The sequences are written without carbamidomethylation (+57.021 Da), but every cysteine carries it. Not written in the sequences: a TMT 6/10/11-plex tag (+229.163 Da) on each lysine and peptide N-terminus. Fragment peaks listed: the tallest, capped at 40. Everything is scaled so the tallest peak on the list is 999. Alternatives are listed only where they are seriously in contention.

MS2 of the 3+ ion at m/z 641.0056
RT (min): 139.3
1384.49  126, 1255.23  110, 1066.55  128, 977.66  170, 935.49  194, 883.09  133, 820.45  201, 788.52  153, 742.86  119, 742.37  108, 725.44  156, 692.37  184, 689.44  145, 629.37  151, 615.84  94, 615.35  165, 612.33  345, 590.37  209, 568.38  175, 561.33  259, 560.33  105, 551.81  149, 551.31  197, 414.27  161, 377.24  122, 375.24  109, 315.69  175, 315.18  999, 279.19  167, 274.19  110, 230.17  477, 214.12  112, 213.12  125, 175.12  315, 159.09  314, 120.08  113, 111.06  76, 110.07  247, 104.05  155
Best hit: RQDLLMDQMWTVR 99%
Chemical formula: C80[13C]4H138N23[15N]O23S2
Monoisotopic mass: 1919.9913 Da
Precursor mass error: +1.9 ppm
Cleavages seen: 10 of 12
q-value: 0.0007
Neutral mass: 1919.995 Da
Stretches of unproven order: R1-D3
Peak identities: 315.18 (b3(2+)) | 612.33 (b3-17) | 175.12 (y1) | 159.09 (imm W) | 561.33 (y4) | 590.37 (y9(2+)) | 820.45 (y6) | 551.31 (b7(2+)) | 935.49 (y7) | 692.37 (y5) | 615.35 (b8(2+)) | 725.44 (b4-17) | 104.05 (imm M) | 629.37 (b3) | 1066.55 (y8) | 274.19 (y2) | 375.24 (y3) | 742.37 (b4)

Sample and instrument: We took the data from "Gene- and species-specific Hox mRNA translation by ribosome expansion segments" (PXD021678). The biological material was derived from Mus musculus. The sample: strain: FVB; material: embryo lysate; time: embryonic day 11.5; extract: 4xS1m aptamer RNA pulldown, RNase A eluate. Enzyme: trypsin. Instrument: LTQ Orbitrap Elite, HCD. Fragments were measured at unit resolution, so match them within 0.5 m/z.